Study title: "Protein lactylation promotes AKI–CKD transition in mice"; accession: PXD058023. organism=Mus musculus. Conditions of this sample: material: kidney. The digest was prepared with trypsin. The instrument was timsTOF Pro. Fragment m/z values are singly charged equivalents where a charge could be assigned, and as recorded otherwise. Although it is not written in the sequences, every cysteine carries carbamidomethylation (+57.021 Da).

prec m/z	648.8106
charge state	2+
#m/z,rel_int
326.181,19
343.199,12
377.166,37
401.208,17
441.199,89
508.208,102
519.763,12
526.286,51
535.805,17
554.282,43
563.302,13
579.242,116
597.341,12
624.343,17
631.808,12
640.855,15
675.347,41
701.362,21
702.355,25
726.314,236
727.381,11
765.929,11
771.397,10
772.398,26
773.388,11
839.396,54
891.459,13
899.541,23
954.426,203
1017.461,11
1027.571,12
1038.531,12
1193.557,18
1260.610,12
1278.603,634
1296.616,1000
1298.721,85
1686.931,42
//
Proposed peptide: QK[hydroxyisobutyryl]DIFAMDDK, 90%
Mods: hydroxyisobutyrylation on K2
Molecular formula: C56H89N13O20S
Calculated mass: 1295.6068 Da
Precursor error: -0.1 ppm
Intensity explained: 63%
Bonds covered: 6 of 9
Precursor neutral mass: 1295.607 Da
Identified fragments:
ion	m/z
b2	343.199
y3	377.166
b3-NH3	441.199
y4	508.208
b4-NH3	554.282
y5	579.242
b5-NH3	701.362
y6	726.314
b6-H2O	771.397
b6-NH3	772.398
y7	839.396
y8	954.426
b8-H2O	1017.461
prec	1296.616